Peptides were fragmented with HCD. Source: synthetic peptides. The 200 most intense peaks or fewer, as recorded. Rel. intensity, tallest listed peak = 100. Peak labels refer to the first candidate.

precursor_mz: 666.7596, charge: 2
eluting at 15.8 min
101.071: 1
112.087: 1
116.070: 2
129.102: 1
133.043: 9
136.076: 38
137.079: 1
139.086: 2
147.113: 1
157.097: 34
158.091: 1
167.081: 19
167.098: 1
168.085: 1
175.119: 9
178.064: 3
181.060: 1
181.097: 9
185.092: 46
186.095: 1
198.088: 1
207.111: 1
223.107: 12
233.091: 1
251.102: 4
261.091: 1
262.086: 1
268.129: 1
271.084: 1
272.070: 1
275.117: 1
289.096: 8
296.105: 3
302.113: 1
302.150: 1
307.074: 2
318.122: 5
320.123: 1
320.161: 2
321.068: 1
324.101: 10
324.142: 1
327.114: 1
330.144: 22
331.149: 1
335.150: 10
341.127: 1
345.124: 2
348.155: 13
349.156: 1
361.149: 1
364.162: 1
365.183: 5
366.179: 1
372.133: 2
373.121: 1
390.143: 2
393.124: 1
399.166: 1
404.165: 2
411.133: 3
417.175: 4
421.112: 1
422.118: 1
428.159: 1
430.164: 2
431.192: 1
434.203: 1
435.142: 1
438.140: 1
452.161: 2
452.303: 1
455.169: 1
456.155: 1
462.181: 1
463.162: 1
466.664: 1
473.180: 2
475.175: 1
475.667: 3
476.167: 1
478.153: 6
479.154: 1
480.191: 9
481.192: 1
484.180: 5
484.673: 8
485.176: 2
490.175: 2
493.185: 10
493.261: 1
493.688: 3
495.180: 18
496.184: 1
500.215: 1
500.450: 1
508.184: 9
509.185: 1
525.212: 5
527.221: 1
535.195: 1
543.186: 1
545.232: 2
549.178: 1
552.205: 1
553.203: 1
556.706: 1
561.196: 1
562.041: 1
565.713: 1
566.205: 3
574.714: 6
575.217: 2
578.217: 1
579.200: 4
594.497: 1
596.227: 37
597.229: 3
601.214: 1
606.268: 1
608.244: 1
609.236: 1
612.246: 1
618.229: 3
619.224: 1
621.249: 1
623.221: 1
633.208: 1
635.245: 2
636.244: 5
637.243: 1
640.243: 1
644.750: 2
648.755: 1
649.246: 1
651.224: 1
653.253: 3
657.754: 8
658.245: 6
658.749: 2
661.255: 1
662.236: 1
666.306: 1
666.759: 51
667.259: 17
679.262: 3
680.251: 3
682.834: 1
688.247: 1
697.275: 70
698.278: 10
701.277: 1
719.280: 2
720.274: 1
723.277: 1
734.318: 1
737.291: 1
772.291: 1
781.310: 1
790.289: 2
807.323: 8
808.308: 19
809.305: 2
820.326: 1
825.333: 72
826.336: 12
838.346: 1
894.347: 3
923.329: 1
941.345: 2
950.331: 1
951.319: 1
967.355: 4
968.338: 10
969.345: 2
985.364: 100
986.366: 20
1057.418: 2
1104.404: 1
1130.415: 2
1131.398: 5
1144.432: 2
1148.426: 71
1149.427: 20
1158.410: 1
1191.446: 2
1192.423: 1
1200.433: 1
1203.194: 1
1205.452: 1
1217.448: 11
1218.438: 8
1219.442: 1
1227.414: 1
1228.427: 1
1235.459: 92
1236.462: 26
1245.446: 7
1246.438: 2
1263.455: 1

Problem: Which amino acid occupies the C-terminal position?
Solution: R = arginine.

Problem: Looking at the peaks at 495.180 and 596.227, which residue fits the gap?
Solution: The peaks are 101.047 apart, matching threonine (T) with residue mass 101.048.

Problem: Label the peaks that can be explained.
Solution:
101.071: immonium Q
112.087: immonium R-NH3
133.043: immonium C(cam)
136.076: immonium Y
137.079: immonium Y isotope
157.097: a2
158.091: y1-NH3
167.081: b2-H2O
168.085: b2-H2O isotope
175.119: y1
185.092: b2
186.095: b2 isotope
223.107: internal-SY-CO
233.091: internal-SY-H2O
251.102: internal-SY
262.086: internal-TC(cam)
289.096: internal-C(cam)Q
296.105: internal-YC(cam)-CO
318.122: y2-NH3
320.161: a3
321.068: internal-C(cam)C(cam)
324.101: internal-YC(cam)
330.144: b3-H2O
331.149: b3-H2O isotope
335.150: y2
348.155: b3
349.156: b3 isotope
372.133: internal-C(cam)QT-H2O
390.143: internal-C(cam)QT
393.124: internal-SYC(cam)-H2O
404.165: y6-H2O(2+)
411.133: internal-SYC(cam)
422.118: internal-TC(cam)C(cam)
452.161: internal-YC(cam)Q
478.153: y3-NH3
479.154: y3-NH3 isotope
480.191: a4
481.192: a4 isotope
484.180: y7-H2O(2+)
484.673: y7-NH3(2+)
485.176: y7-NH3(2+) isotope
490.175: b4-H2O
493.185: y7(2+)
493.688: y7(2+) isotope
495.180: y3
496.184: y3 isotope
508.184: b4
509.185: b4 isotope
553.203: internal-YC(cam)QT
565.713: y8-H2O(2+)
566.205: y8-NH3(2+)
574.714: y8(2+)
575.217: y8(2+) isotope
578.217: y4-H2O
579.200: y4-NH3
596.227: y4
597.229: y4 isotope
618.229: y9(2+)
636.244: b5
637.243: b5 isotope
657.754: parent-H2O(2+)
658.245: parent-NH3(2+)
658.749: parent-NH3(2+) isotope
666.759: parent(2+)
667.259: parent(2+) isotope
679.262: y5-H2O
680.251: y5-NH3
697.275: y5
698.278: y5 isotope
719.280: b6-H2O
737.291: b6
807.323: y6-H2O
808.308: y6-NH3
809.305: y6-NH3 isotope
820.326: b7-H2O
825.333: y6
826.336: y6 isotope
838.346: b7
967.355: y7-H2O
968.338: y7-NH3
969.345: y7-NH3 isotope
985.364: y7
986.366: y7 isotope
1130.415: y8-H2O
1131.398: y8-NH3
1148.426: y8
1149.427: y8 isotope
1158.410: b9
1217.448: y9-H2O
1235.459: y9
1236.462: y9 isotope

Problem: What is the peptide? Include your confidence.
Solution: PSYC(cam)QTTC(cam)C(cam)R (prob. 99%)

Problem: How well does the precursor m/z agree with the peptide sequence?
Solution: Since the calculated m/z is 666.7601, the error works out to -0.8 ppm.

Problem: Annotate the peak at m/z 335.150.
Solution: Peak m/z 335.150 -> y2: the last 2 residues (CR), charge 1+.